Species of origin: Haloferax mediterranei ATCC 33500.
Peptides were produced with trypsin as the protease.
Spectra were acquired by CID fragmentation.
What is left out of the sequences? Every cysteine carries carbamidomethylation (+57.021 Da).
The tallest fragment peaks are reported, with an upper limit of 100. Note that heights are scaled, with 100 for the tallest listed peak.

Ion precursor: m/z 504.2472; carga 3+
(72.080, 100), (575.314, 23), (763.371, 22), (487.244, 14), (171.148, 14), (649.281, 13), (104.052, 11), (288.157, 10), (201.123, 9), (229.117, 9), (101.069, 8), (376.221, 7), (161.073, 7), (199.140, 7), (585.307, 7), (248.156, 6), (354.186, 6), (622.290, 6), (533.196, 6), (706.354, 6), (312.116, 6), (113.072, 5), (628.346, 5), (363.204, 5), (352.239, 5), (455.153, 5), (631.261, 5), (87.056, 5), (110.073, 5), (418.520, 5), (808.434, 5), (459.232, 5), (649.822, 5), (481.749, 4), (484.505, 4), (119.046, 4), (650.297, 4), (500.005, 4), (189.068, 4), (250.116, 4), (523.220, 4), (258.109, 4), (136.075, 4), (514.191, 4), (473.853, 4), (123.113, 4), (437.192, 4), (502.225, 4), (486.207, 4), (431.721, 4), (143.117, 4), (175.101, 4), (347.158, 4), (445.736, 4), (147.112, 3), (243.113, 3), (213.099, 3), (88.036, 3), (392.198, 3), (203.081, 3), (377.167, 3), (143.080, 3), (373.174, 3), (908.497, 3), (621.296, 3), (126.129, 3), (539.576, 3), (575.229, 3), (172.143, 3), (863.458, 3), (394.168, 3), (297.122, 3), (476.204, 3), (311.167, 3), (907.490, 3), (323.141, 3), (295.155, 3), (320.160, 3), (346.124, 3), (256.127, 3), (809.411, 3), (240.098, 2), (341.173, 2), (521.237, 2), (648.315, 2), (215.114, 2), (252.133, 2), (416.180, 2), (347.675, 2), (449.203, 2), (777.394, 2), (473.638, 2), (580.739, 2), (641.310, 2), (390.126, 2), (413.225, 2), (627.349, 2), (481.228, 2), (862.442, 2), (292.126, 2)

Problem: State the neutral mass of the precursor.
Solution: A neutral mass of 1509.720 Da follows from (m/z − 1.00728) × 3.

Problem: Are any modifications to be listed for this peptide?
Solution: No reportable modification.

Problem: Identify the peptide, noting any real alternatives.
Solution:
- VEEAGYVGMAQQTK [high]

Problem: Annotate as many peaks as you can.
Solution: imm V = 72.080; imm M = 104.052; imm Y = 136.075; y1 = 147.112; int. GM-28 = 161.073; int. GM = 189.068; a2 = 201.123; int. MA = 203.081; b2 = 229.117; int. EAG-18 = 240.098; y2 = 248.156; int. EAG = 258.109; y5^2+ = 288.157; int. AGY = 292.126; int. GYV = 320.160; y3 = 376.221; y8^2+ = 431.721; b5 = 486.207; y4-17 = 487.244; y5 = 575.314; b6-18 = 631.261; b6 = 649.281; y6 = 706.354; y7 = 763.371; y8 = 862.442

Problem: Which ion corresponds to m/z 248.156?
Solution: At m/z 248.156: y2, corresponding to the last 2 residues (TK), charge 1+.

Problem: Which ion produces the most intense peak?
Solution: m/z 72.080 is assigned as imm V, that is, the immonium ion of valine.

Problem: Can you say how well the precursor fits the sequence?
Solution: m/z (calc) = 504.2451; error = +4.2 ppm.

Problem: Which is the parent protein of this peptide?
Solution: Carbohydrate ABC transporter substrate-binding protein (HFX_2896, I3R8K6), residues 219 to 232.